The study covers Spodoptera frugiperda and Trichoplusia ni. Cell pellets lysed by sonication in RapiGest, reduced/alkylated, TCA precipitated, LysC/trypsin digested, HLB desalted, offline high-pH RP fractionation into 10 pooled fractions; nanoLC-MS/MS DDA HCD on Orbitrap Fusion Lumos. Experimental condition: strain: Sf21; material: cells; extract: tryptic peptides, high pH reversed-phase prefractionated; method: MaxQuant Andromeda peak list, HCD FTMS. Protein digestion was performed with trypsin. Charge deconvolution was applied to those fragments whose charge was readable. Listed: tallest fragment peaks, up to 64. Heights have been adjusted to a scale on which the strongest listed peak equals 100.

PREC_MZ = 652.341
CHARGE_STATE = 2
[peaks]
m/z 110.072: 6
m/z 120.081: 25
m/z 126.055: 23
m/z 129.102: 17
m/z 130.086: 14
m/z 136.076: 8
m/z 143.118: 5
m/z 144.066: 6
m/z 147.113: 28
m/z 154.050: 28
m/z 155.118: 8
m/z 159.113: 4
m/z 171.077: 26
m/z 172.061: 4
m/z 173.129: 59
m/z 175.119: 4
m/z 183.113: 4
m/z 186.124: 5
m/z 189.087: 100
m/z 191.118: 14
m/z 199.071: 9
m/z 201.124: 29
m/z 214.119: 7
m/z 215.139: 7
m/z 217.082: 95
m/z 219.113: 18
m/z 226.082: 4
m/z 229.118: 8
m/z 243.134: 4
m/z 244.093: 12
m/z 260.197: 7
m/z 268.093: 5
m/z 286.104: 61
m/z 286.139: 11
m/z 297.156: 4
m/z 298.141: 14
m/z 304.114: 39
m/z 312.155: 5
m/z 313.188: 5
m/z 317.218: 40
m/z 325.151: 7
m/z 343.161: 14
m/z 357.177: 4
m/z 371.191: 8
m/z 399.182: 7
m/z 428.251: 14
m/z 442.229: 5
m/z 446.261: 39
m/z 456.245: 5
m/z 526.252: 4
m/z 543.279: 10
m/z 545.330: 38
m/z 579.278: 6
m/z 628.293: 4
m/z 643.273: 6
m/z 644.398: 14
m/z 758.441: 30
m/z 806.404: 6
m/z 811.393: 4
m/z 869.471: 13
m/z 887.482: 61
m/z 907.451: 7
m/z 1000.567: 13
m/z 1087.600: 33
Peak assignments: 129.102 (y1-H2O), 130.086 (y1-NH3), 147.113 (y1), 173.129 (internal SI-CO), 183.113 (internal SI-H2O), 186.124 (internal NV-CO), 189.087 (a2), 199.071 (b2-H2O), 201.124 (internal SI), 214.119 (internal NV), 215.139 (internal IE-CO), 217.082 (b2), 226.082 (internal EN-H2O), 229.118 (internal VE), 243.134 (internal IE), 244.093 (internal EN), 260.197 (y2), 286.104 (b3-H2O), 286.139 (internal VEG), 304.114 (b3), 313.188 (internal NVV), 317.218 (y3), 325.151 (internal ENV-H2O), 343.161 (internal ENV), 357.177 (internal IEN), 428.251 (y4-H2O), 442.229 (internal ENVV), 446.261 (y4), 456.245 (internal IENV), 545.330 (y5), 644.398 (y6), 758.441 (y7), 869.471 (y8-H2O), 887.482 (y8), 1000.567 (y9), 1087.600 (y10)
Putative peptide: SESIENVVEGLK
Probability: 0.99
Chemical formula: C55H94N14O22
Calculated mass: 1302.6667 Da
Matched intensity: 76%
Neutral mass: 1302.667 Da
Residues the ladder does not order: S1-E2